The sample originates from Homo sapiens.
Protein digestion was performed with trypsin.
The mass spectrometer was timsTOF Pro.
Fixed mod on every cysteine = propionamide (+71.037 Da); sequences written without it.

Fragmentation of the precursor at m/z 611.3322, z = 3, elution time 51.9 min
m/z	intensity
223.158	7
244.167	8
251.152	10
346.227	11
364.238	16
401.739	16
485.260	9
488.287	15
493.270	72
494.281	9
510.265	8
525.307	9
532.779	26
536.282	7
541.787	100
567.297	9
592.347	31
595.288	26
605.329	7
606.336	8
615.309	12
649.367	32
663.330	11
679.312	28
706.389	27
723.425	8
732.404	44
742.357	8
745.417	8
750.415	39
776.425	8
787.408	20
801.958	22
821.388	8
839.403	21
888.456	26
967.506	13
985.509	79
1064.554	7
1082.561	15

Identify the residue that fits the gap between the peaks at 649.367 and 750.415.
The residue matching the gap of 101.048 is threonine (T), residue mass 101.048.

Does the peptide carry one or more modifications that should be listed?
No, none.

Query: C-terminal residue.
K (lysine).

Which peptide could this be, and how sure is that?
  HIIEVGTPPTGNQPFPK, probability 99%

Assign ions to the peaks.
244.167 y2, 488.287 y4, 787.408 y7, 888.456 y8, 985.509 y9, 1082.561 y10, 541.787 y10²⁺, 251.152 b2, 364.238 b3, 493.270 b4, 592.347 b5, 649.367 b6, 750.415 b7, 967.506 y9-H2O, 1064.554 y10-H2O, 532.779 y10-H2O²⁺, 346.227 b3-H2O, 732.404 b7-H2O, 223.158 a2, 605.329 p-H2O³⁺

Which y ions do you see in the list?
y2, y4, y7, y8, y9 and y10.

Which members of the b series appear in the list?
b2, b3, b4, b5, b6 and b7.

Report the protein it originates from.
Clathrin heavy chain 1 (CLTC, Q00610), residues 229 to 245.

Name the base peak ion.
At m/z 541.787 the ion is y10²⁺, which denotes the last 10 residues (PPTGNQPFPK), charge 2+.